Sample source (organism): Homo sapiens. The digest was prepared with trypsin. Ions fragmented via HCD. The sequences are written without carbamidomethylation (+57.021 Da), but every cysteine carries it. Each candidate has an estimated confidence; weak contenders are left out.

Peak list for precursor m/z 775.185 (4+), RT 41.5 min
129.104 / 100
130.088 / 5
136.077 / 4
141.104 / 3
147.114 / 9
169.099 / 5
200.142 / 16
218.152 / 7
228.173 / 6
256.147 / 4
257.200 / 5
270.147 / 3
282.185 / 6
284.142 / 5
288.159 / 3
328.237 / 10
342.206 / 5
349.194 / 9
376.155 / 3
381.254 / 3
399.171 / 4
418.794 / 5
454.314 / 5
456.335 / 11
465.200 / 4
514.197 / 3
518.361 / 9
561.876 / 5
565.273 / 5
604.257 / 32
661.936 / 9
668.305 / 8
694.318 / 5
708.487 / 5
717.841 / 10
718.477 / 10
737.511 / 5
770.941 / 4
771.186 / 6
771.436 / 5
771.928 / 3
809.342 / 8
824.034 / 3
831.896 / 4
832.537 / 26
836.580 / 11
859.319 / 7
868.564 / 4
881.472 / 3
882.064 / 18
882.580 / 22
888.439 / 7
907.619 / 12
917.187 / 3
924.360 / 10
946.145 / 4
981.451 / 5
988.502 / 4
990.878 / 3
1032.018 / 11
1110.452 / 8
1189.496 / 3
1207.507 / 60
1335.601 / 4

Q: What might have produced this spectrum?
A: KAKKPALVAKSSILLDVKPWDDETDMAK - very high

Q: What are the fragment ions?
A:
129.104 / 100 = y1-H2O
130.088 / 5 = y1-NH3
136.077 / 4 = n/a
141.104 / 3 = PA-CO internal
147.114 / 9 = y1
169.099 / 5 = PA internal
200.142 / 16 = b2
218.152 / 7 = y2
228.173 / 6 = VK internal
256.147 / 4 = PW-CO internal
257.200 / 5 = KK internal
270.147 / 3 = SSI-H2O internal
282.185 / 6 = PAL internal
284.142 / 5 = PW internal
288.159 / 3 = SSI internal
328.237 / 10 = b3
342.206 / 5 = LLD internal
349.194 / 9 = y3
376.155 / 3 = n/a
381.254 / 3 = PALV internal
399.171 / 4 = PWD internal
418.794 / 5 = b8^2+
454.314 / 5 = b9^2+
456.335 / 11 = b4
465.200 / 4 = n/a
514.197 / 3 = PWDD internal
518.361 / 9 = b10^2+
561.876 / 5 = b11^2+
565.273 / 5 = y5
604.257 / 32 = y10^2+
661.936 / 9 = b13^2+
668.305 / 8 = y11^2+
694.318 / 5 = y6
708.487 / 5 = n/a
717.841 / 10 = y12^2+
718.477 / 10 = b14^2+
737.511 / 5 = b7
770.941 / 4 = n/a
771.186 / 6 = n/a
771.436 / 5 = n/a
771.928 / 3 = n/a
809.342 / 8 = y7
824.034 / 3 = n/a
831.896 / 4 = y14^2+
832.537 / 26 = b16^2+
836.580 / 11 = b8
859.319 / 7 = n/a
868.564 / 4 = n/a
881.472 / 3 = y24^3+
882.064 / 18 = b17^2+
882.580 / 22 = n/a
888.439 / 7 = y15^2+
907.619 / 12 = b9
917.187 / 3 = b25^3+
924.360 / 10 = n/a
946.145 / 4 = n/a
981.451 / 5 = n/a
988.502 / 4 = y17^2+
990.878 / 3 = n/a
1032.018 / 11 = y18^2+
1110.452 / 8 = y9
1189.496 / 3 = y10-H2O
1207.507 / 60 = y10
1335.601 / 4 = y11

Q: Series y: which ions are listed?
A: y1, y2, y3, y5, y6, y7, y9, y10, y11, y12, y14, y15, y17, y18 and y24.